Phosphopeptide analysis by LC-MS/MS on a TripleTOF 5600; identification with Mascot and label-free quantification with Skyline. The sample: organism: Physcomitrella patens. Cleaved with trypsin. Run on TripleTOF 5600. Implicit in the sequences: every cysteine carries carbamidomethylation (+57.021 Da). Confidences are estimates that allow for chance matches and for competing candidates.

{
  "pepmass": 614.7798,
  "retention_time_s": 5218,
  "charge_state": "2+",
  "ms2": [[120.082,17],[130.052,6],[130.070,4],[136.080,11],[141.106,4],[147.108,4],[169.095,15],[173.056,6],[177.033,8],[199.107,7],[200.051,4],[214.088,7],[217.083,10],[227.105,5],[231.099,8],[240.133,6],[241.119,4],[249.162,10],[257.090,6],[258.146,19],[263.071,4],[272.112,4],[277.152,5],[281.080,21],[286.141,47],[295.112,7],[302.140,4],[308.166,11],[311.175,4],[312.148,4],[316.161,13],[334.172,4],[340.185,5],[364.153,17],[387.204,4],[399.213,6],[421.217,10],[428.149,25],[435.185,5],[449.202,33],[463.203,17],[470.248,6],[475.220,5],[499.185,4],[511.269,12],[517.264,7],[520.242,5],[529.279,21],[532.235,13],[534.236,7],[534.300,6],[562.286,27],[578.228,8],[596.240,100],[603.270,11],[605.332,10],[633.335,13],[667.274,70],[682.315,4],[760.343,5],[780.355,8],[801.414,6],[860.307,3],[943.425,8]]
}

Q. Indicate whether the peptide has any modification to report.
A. Affirmative: oxidation on M10.

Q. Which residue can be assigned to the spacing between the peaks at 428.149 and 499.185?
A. It works out to 71.036, which fits alanine (A) (residue mass 71.037).

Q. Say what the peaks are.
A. 281.080: y2 +M(+15.99)D, 428.149: y3 +F, 499.185: y4 +A, 596.240: y5 +P, 667.274: y6 +A, 780.355: y7 +I, 943.425: y8 +Y, 173.056: b2 +DG, 286.141: b3 +L, 449.202: b4 +Y, 562.286: b5 +I, 801.414: b8 +APA, 217.083: y2-CH4SO, 263.071: y2-H2O, 364.153: y3-CH4SO, 435.185: y4-CH4SO, 578.228: y5-H2O, 258.146: a3, 169.095: AP internal, 240.133: APA internal, 249.162: LY-CO internal, 277.152: LY internal, 295.112: FM(+15.99) internal, 387.204: APAF internal, 463.203: PAFM(+15.99) internal, 120.082: imm F

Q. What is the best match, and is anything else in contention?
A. DGLYIAPAFM(+15.99)D (prob. 99%)

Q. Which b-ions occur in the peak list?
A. b2, b3, b4, b5 and b8.

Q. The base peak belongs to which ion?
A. Ion y5 is the peak at m/z 596.240: the last 5 residues (PAFMD), charge 1+.